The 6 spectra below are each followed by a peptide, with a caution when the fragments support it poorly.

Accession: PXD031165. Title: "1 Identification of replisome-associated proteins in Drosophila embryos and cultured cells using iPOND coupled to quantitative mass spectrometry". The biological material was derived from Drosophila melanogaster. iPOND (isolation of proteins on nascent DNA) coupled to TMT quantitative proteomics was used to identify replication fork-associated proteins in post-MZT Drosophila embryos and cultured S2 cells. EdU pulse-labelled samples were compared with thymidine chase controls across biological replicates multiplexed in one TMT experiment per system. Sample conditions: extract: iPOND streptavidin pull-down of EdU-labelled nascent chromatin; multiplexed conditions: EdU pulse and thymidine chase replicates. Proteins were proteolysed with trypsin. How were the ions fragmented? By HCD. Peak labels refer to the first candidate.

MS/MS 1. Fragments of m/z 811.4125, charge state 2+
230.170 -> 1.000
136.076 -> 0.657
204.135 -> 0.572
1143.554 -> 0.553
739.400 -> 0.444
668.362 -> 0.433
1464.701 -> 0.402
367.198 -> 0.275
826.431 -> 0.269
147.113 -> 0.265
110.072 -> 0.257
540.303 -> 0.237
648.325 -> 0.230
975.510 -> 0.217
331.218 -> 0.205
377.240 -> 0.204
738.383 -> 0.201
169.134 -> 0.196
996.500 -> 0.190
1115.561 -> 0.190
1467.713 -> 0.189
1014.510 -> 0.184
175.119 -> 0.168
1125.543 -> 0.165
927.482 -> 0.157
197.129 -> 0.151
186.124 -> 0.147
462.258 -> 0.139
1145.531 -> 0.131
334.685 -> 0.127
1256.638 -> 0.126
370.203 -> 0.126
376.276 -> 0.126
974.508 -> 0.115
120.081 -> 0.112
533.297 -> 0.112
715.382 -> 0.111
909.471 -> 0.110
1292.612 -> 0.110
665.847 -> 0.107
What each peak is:
m/z 974.508: y8
m/z 331.218: b1
m/z 462.258: b2
m/z 533.297: b3
m/z 648.325: b4
m/z 1143.554: b8-H2O
m/z 120.081: immonium F
m/z 230.170: whole tag
Rank 1: [TMT6plex]-TMADNNERPVVF
Confidence: 55%
Next best: other [45%]

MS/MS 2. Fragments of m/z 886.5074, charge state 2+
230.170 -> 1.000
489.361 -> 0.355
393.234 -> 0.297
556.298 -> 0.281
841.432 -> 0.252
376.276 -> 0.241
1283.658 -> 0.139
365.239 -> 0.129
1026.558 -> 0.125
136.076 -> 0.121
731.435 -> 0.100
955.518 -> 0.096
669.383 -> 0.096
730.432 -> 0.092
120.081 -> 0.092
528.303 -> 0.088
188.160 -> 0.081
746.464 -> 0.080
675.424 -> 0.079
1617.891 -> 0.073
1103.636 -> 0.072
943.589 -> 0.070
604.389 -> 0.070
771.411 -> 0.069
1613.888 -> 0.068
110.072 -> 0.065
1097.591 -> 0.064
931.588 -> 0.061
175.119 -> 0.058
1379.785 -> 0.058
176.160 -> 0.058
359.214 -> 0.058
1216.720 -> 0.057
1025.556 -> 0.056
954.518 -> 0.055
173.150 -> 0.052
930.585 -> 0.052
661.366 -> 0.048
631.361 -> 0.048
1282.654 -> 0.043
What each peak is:
m/z 376.276: y1
m/z 489.361: y2
m/z 604.389: y3
m/z 675.424: y4
m/z 746.464: y5
m/z 930.585: y7
m/z 393.234: b1
m/z 556.298: b2
m/z 669.383: b3
m/z 841.432: b5
m/z 954.518: b6
m/z 1025.556: b7
m/z 1282.654: b10
m/z 365.239: a1
m/z 528.303: a2
m/z 136.076: immonium Y
m/z 230.170: whole tag
m/z 931.588: y7 isotope
m/z 955.518: b6 isotope
m/z 1026.558: b7 isotope
m/z 1283.658: b10 isotope
Rank 1: [TMT6plex]-YYIGDLAAADIK[TMT6plex] selected as M+1
Confidence: 99%
Next best: none found
Matched intensity: 74%
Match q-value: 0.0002

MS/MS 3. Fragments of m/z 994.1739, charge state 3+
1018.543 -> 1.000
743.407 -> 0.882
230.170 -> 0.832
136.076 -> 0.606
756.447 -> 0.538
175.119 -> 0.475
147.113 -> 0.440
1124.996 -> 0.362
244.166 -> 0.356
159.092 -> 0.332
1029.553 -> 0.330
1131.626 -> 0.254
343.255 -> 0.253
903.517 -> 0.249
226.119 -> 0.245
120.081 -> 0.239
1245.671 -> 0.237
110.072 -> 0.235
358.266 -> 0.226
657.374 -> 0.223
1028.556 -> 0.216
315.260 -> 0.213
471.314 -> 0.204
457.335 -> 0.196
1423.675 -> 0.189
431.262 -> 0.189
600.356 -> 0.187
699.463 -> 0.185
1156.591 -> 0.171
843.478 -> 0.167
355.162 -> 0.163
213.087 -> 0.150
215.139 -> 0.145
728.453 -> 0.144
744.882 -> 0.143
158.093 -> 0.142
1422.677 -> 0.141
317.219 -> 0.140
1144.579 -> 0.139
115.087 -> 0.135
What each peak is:
m/z 175.119: y1
m/z 743.407: y6
m/z 1028.556: y8
m/z 358.266: b1
m/z 457.335: b2
m/z 699.463: b4
m/z 158.093: y1-NH3
m/z 355.162: PQE internal
m/z 136.076: immonium Y
m/z 159.092: immonium W
m/z 230.170: whole tag
Rank 1: [TMT6plex]-KVIETGTANDSTIDYDWVPQETLR
Confidence: 75%
Next best: other [25%]

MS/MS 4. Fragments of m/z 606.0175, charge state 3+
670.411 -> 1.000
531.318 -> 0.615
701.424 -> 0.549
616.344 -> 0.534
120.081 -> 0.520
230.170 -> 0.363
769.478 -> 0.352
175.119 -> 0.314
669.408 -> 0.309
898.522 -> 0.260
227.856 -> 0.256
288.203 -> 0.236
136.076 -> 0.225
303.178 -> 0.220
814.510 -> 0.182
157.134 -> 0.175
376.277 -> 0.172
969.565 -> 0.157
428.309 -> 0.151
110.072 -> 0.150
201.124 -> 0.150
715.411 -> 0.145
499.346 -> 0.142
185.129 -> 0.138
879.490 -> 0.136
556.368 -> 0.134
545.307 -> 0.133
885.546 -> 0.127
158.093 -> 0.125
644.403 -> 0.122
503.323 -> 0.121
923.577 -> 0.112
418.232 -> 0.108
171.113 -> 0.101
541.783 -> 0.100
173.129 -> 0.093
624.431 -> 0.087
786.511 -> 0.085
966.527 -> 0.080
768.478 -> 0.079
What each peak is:
m/z 175.119: y1
m/z 303.178: y3
m/z 545.307: y5
m/z 616.344: y6
m/z 715.411: y7
m/z 418.232: b2
m/z 531.318: b3
m/z 644.403: b4
m/z 701.424: b5
m/z 814.510: b6
m/z 885.546: b7
m/z 158.093: y1-NH3
m/z 503.323: a3
m/z 786.511: a6
m/z 230.170: whole tag
Rank 1: [TMT6plex]-MGLIGLANTVAIEGAR selected as M+1
Confidence: 99%
Next best: none found
Matched intensity: 41%
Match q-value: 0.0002
Source protein: Peroxisomal multifunctional enzyme type 2 (Mfe2, Q9VXJ0)

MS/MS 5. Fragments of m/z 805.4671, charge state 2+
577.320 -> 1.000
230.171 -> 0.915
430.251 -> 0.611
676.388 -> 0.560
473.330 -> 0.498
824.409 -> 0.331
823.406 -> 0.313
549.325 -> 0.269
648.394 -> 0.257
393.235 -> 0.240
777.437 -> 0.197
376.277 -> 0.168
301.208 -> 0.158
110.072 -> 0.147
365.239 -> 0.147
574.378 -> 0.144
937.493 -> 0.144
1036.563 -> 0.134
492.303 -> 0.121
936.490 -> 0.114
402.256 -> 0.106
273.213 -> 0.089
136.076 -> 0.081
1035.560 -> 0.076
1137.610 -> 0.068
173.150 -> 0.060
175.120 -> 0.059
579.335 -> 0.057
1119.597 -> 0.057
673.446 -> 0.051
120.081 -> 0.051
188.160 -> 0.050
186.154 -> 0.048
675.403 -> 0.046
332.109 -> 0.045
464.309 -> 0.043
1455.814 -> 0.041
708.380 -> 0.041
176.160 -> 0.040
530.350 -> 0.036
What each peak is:
m/z 376.277: y1
m/z 473.330: y2
m/z 574.378: y3
m/z 673.446: y4
m/z 393.235: b1
m/z 492.303: b2
m/z 579.335: b3
m/z 708.380: b4
m/z 823.406: b5
m/z 936.490: b6
m/z 1035.560: b7
m/z 365.239: a1
m/z 464.309: a2
m/z 332.109: SED internal
m/z 136.076: immonium Y
m/z 230.171: whole tag
m/z 824.409: b5 isotope
m/z 937.493: b6 isotope
m/z 1036.563: b7 isotope
Rank 1: [TMT6plex]-YVSEDIVTPK[TMT6plex] selected as M+1
Confidence: 99%
Next best: none found
Matched intensity: 48%
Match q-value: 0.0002

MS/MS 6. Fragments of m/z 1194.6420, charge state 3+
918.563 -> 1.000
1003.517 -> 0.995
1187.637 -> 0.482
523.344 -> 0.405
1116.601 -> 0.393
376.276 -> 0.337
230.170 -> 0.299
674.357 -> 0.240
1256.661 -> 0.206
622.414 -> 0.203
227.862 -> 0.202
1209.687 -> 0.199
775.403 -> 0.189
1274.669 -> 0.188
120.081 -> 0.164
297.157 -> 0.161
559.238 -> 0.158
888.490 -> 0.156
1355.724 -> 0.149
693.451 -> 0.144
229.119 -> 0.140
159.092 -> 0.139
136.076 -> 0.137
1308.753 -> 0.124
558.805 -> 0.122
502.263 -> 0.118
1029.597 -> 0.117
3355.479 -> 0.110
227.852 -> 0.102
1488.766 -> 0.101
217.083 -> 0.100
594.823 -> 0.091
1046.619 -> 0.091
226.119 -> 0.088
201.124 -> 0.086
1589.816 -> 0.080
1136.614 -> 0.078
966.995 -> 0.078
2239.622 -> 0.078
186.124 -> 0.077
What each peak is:
m/z 376.276: y1
m/z 523.344: y2
m/z 622.414: y3
m/z 693.451: y4
m/z 918.563: y6
m/z 1046.619: y7
m/z 1209.687: y8
m/z 1308.753: y9
m/z 674.357: b4
m/z 775.403: b5
m/z 888.490: b6
m/z 1003.517: b7
m/z 1116.601: b8
m/z 1187.637: b9
m/z 1274.669: b10
m/z 1488.766: b12
m/z 1589.816: b13
m/z 1029.597: y7-NH3
m/z 1256.661: b10-H2O
m/z 1355.724: b11-H2O
m/z 201.124: LD-CO internal
m/z 217.083: DT internal
m/z 226.119: QP internal
m/z 229.119: LD internal
m/z 297.157: PQA internal
m/z 120.081: immonium F
m/z 136.076: immonium Y
m/z 230.170: whole tag
Rank 1: [TMT6plex]-SLEDTLDLASVDTENVIDIVYQPQAVFK[TMT6plex] selected as M+1
Confidence: 98%
Next best: none found
Matched intensity: 84%
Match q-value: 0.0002
Source protein: Protein Notchless (Nle, Q9VPR4)